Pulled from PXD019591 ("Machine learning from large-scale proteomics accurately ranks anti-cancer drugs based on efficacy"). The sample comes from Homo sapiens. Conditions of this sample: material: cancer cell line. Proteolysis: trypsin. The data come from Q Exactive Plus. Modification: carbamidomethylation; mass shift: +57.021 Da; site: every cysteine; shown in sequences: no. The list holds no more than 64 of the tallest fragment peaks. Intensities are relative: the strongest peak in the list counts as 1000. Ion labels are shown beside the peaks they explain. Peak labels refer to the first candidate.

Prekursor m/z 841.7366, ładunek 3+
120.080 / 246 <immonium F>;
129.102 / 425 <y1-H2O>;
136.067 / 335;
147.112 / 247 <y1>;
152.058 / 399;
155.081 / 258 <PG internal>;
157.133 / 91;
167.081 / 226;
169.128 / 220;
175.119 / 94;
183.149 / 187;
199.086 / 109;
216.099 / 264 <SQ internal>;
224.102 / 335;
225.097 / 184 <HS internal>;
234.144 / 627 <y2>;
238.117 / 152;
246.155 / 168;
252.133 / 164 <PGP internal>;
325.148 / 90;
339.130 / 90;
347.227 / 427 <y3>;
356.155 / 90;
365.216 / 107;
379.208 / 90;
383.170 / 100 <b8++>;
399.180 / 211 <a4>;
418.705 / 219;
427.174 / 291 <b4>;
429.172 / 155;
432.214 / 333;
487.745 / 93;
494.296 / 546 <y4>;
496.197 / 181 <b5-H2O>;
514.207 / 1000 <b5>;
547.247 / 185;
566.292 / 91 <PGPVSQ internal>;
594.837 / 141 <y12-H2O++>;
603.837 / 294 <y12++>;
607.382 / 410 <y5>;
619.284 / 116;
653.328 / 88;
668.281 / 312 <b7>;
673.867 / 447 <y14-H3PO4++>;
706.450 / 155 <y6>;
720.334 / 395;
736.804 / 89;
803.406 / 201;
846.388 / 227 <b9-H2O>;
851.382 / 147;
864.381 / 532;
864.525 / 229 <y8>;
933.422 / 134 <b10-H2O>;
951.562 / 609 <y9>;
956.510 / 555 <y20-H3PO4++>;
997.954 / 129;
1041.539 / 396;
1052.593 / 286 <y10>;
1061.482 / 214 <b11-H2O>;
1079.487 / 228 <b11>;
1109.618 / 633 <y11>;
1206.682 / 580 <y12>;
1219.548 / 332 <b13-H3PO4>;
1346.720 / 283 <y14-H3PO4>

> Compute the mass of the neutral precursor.
With 1.00728 as the proton mass, (m/z − 1.00728) × 3 = 2522.188 Da.

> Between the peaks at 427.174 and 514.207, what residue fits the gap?
A difference of 87.033 is observed; it matches serine (S), residue mass 87.032.

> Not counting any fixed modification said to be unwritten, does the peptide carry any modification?
Yes, the peptide is modified: phosphorylation on S13.

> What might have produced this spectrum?
1. SMAHSPGPVSQAS[Phospho]PGTSSAVLFLSK [0.95]

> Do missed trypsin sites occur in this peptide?
The peptide contains none.